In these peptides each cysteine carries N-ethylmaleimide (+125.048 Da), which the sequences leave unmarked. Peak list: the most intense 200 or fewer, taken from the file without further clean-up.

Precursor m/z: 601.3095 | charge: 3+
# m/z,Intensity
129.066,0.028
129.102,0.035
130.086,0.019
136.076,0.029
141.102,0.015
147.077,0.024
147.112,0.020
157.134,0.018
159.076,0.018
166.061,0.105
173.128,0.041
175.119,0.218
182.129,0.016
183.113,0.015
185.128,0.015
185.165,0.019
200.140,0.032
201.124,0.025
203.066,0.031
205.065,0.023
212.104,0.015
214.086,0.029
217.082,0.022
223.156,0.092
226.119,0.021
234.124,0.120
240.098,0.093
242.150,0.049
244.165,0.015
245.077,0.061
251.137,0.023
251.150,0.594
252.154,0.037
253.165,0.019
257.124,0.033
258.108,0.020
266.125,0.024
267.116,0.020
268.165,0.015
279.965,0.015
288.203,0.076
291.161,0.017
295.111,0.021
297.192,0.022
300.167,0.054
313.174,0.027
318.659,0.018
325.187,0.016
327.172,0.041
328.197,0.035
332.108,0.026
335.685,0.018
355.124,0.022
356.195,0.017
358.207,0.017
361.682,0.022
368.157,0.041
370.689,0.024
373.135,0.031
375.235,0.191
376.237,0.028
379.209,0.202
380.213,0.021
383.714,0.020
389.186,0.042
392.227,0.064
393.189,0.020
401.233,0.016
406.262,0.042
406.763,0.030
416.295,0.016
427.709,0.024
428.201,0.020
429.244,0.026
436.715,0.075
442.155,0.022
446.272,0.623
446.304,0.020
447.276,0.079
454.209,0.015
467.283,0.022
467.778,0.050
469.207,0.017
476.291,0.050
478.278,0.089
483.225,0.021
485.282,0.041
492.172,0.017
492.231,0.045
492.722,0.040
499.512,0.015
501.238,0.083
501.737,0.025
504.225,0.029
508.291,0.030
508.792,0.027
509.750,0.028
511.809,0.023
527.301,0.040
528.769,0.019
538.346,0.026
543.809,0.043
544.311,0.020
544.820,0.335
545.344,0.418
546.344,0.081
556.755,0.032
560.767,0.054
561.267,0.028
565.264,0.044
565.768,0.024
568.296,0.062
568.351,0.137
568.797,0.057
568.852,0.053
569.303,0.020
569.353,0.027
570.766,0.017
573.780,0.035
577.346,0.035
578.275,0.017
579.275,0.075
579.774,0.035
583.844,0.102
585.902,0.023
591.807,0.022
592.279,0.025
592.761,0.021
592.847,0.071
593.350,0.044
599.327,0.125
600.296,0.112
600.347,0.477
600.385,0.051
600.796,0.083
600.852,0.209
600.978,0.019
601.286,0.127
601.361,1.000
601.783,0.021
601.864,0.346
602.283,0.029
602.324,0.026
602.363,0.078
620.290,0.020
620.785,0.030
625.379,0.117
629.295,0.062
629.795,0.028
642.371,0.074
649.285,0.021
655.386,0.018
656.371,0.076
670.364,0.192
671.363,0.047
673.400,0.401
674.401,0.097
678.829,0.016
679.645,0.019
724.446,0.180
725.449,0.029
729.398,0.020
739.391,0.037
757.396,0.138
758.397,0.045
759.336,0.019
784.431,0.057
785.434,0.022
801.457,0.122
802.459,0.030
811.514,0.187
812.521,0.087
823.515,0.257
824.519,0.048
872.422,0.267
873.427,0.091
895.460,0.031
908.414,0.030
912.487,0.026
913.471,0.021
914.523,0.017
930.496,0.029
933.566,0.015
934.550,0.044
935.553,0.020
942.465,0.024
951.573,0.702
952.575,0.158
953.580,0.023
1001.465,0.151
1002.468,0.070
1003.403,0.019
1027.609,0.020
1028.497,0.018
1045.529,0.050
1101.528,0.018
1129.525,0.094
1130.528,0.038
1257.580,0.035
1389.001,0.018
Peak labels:
  175.119 y1 +R
  288.203 y2 +L
  375.235 y3 +S
  446.272 y4 +A
  545.344 y5 +V
  673.400 y6 +Q
  801.457 y7 +Q
  401.233 y7^2+
  930.496 y8 +E
  1045.529 y9 +D
  485.282 b4
  599.327 b5 +N
  300.167 b5^2+
  670.364 b6 +A
  335.685 b6^2+
  757.396 b7 +S
  872.422 b8 +D
  436.715 b8^2+
  1001.465 b9 +E
  501.238 b9^2+
  1129.525 b10 +Q
  565.264 b10^2+
  1257.580 b11 +Q
  629.295 b11^2+
  678.829 b12^2+ +V
  358.207 y3-17
  429.244 y4-17
  655.386 y6-18
  656.371 y6-17
  328.197 y6-18^2+
  784.431 y7-17
  392.227 y7-18^2+
  912.487 y8-18
  913.471 y8-17
  1028.497 y9-17
  253.165 b2-17
  291.161 b5-18^2+
  327.172 b6-17^2+
  739.391 b7-18
  370.689 b7-17^2+
  427.709 b8-18^2+
  428.201 b8-17^2+
  492.231 b9-18^2+
  492.722 b9-17^2+
  556.755 b10-17^2+
  620.290 b11-18^2+
  620.785 b11-17^2+
  642.371 a6
  729.398 a7
  1101.528 a10
  159.076 internal AS
  173.128 internal SL-28
  183.113 internal SL-18
  201.124 internal SL
  203.066 internal SD
  217.082 internal DE-28
  240.098 internal EQ-18
  245.077 internal DE
  257.124 internal QQ
  258.108 internal EQ
  332.108 internal SDE
  355.124 internal DEQ-18
  356.195 internal QQV
  373.135 internal DEQ
  376.237 y3 isotope
  447.276 y4 isotope
  501.737 b9^2+ isotope
  546.344 y5 isotope
  565.768 b10^2+ isotope
  629.795 b11^2+ isotope
  671.363 b6 isotope
  674.401 y6 isotope
  758.397 b7 isotope
  785.434 y7-17 isotope
  802.459 y7 isotope
  873.427 b8 isotope
  1002.468 b9 isotope
  1130.528 b10 isotope
Peptide call: IRNTNASDEQQVASLR
Est. probability: 0.99
Chemical formula: C72H124N26O28; Monoisotopic mass: 1800.9078 Da; Explained intensity: 39%; Cleavages seen: 12 of 15; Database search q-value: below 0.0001; Organism: Drosophila melanogaster; Residues whose order the peaks leave open: I1-T4

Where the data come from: Sample species: Drosophila melanogaster. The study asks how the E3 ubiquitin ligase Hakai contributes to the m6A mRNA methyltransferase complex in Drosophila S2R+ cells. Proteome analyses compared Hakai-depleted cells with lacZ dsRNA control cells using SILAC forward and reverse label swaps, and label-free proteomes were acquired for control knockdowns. Sample details: strain: S2R+; material: cells; genotype: control knockdown (lacZ dsRNA). For digestion, trypsin was used. Data were collected with HCD fragmentation on Q Exactive Plus.